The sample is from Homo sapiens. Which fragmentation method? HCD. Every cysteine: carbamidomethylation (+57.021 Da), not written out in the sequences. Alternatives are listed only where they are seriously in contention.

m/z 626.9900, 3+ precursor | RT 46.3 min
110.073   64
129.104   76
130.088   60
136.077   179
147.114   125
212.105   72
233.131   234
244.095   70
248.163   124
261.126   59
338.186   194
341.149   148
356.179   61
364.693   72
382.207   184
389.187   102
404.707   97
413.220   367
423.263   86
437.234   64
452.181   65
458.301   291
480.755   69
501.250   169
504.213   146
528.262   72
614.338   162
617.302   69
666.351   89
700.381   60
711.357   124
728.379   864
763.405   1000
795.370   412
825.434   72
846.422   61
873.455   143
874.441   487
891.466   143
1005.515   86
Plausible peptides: {"SLHYINPYQPNEYLK": "99%"}
Formula: C88H127N21O25; Precursor error: +9.0 ppm; Source protein: Copine-7 (CPNE7, Q9UBL6); Residues: 401-415; Neutral mass: 1877.948 Da
Assigned peaks: 110.073 imm H, 129.104 y1-H2O, 130.088 y1-NH3, 136.077 imm Y, 147.114 y1, 212.105 NP internal, 233.131 PY-CO internal, 244.095 NE internal, 261.126 PY internal, 338.186 b3, 341.149 PNE internal, 356.179 b6-NH3++, 364.693 b6++, 382.207 y6++, 389.187 PYQ internal, 404.707 b7-NH3++, 413.220 b7++, 423.263 y3, 437.234 y7-H2O++, 501.250 b4, 504.213 PNEY internal, 528.262 HYIN internal, 614.338 b5, 617.302 PNEYL internal, 666.351 y5, 700.381 a6, 711.357 b6-NH3, 728.379 b6, 763.405 y6, 825.434 b7, 873.455 y7-H2O, 874.441 y7-NH3, 891.466 y7